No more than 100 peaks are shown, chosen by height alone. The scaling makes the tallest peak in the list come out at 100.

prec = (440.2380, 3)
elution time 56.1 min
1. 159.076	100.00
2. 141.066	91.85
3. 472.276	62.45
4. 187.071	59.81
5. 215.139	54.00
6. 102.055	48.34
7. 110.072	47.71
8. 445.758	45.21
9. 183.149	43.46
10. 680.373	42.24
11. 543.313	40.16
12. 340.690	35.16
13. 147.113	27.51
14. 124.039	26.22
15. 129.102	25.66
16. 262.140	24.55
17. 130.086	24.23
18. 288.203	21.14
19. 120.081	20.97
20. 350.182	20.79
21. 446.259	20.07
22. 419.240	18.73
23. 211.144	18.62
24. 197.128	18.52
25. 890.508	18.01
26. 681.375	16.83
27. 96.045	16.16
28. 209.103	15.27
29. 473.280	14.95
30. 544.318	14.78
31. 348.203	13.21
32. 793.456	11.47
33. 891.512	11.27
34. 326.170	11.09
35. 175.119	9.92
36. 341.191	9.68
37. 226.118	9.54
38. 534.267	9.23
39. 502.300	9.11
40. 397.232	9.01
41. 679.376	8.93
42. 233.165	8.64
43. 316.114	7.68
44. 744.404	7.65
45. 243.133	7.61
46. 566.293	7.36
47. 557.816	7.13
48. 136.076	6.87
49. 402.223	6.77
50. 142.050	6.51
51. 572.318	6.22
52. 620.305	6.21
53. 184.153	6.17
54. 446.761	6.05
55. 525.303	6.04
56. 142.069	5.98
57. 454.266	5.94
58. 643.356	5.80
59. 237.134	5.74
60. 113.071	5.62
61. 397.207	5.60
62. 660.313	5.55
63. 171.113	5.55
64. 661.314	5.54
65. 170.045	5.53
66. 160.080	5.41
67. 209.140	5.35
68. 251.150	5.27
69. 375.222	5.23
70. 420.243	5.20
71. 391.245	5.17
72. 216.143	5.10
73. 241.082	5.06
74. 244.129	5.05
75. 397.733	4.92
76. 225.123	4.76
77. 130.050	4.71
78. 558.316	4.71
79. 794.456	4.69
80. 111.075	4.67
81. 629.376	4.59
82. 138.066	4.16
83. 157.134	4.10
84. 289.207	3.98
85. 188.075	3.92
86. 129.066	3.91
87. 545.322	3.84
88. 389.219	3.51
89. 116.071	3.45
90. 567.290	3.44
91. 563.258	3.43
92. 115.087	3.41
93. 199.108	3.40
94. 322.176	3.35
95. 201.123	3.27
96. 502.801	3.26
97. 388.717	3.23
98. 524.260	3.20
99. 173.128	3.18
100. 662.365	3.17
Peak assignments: y1 +K 147.113, y2 +D 262.140, y3 +L 375.222, y4 +P 472.276, y5 +A 543.313, y6 +H 680.373, y6^2+ 340.690, y7 +L 793.456, y7^2+ 397.232, y8 +P 890.508, y8^2+ 445.758, y9^2+ +L 502.300, b2 +GE 187.071, b3 +E 316.114, y1-H2O 129.102, y1-NH3 130.086, y2-H2O 244.129, y4-H2O 454.266, y5-H2O 525.303, y6-H2O 662.365, y7-NH3^2+ 388.717, y10-H2O^2+ 557.816, a2 159.076, internal LP-CO 183.149, internal HA 209.103, internal LP 211.144, internal EL-CO 215.139, internal EL-H2O 225.123, internal EL 243.133, internal LH 251.150, internal PLD 326.170, internal PLH 348.203, internal APLD 397.207, internal PLHA 419.240, internal PLHAPL 629.376, E immonium 102.055, H immonium 110.072, H immonium iso1 111.075, a2 iso1 160.080, internal LP-CO iso1 184.153, b2 iso1 188.075, internal EL-CO iso1 216.143, y6^2+ iso1 341.191, y7^2+ iso1 397.733, internal PLHA iso1 420.243, y8^2+ iso1 446.259, y8^2+ iso2 446.761, y4 iso1 473.280, y9^2+ iso1 502.801, y5 iso1 544.318, y5 iso2 545.322, y10-H2O^2+ iso1 558.316, y6 iso1 681.375, y7 iso1 794.456, y8 iso1 891.512
Leading candidate: GEELPLHAPLDK
Confidence: 99%
Next best: none
Mods: none; Precursor error: -0.5 ppm; Share of listed intensity explained: 71%; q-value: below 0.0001; Species: Dicentrarchus labrax; Neutral mass: 1317.692 Da

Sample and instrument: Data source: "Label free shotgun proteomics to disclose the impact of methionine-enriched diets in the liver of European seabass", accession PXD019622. organism=Dicentrarchus labrax. Sample conditions: material: liver; time: 85 days of feeding. Protein digestion was performed with trypsin. The mass spectrometer used for acquisition was Q Exactive.